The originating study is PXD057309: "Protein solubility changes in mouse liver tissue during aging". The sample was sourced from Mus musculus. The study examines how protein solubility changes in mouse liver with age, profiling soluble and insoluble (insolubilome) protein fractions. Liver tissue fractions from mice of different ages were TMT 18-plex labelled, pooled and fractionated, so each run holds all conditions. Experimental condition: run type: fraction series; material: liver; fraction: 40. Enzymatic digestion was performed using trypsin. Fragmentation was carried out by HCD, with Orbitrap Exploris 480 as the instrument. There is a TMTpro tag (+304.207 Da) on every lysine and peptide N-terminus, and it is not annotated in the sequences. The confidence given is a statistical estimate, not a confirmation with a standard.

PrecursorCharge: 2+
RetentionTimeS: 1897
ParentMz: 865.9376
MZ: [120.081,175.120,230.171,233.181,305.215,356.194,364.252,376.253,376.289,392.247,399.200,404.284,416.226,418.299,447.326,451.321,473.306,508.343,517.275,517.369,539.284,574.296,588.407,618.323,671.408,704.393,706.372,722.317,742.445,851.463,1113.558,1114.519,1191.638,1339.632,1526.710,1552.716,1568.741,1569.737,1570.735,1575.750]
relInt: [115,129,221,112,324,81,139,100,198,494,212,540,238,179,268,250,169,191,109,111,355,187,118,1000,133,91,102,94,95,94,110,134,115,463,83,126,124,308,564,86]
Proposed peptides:
* SPQSFFDTTPSGR (confidence 0.90)
Modifications: only the fixed ones; Calculated monoisotopic mass: 1729.8596 Da; Precursor mass error: +0.6 ppm; Explained intensity: 44%; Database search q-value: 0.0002; Protein's organism: Mus musculus; Order not fixed by the main ion series: P2-Q3, F6-D7, P10-G12
What each peak is: [(175.120, "y1"), (416.226, "y4"), (517.275, "y5"), (618.323, "y6"), (1114.519, "y10"), (1339.632, "y12"), (392.247, "b1"), (704.393, "b4"), (851.463, "b5"), (1113.558, "b7"), (399.200, "y4-NH3"), (364.252, "a1"), (722.317, "PQSFFD internal"), (120.081, "immonium F"), (305.215, "intact tag")]